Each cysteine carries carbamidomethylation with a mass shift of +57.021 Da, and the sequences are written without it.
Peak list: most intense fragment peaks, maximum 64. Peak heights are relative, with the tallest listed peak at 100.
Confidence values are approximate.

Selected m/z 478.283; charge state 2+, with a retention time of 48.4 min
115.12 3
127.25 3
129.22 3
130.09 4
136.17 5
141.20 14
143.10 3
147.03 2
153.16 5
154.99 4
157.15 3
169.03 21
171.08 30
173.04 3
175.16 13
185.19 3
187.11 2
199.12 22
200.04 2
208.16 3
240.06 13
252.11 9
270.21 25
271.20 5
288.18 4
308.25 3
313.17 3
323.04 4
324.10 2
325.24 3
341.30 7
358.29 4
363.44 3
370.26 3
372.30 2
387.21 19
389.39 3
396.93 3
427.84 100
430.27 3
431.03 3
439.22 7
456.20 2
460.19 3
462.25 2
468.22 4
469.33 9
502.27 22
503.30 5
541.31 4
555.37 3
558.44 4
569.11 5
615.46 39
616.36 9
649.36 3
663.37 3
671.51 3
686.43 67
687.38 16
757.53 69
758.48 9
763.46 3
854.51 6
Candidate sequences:
1. TPAALDVIR | 0.99
Intensity explained: 73%; Bond coverage: 8 of 8; Neutral mass: 954.551 Da; Stretches of unproven order: none
Peaks accounted for:
ion	m/z
y1-H2O	157.15
a2	171.08
y1	175.16
b2	199.12
b3-H2O	252.11
b3	270.21
y2	288.18
b4	341.30
y3	387.21
y8++	427.84
prec-H2O++	469.33
y4	502.27
y4 M+1	503.30
y5	615.46
y5 M+1	616.36
y6	686.43
y6 M+1	687.38
y7	757.53
y7 M+1	758.48
b8-H2O	763.46
y8	854.51

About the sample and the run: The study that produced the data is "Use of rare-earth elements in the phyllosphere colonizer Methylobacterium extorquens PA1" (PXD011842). Derived from Methylorubrum extorquens PA1. Experimental condition: strain: PA1; material: bacterial cells. Digestion enzyme: trypsin. The instrument in this experiment was Orbitrap Fusion; ions were fragmented by HCD. Fragment tolerance: 0.5 m/z.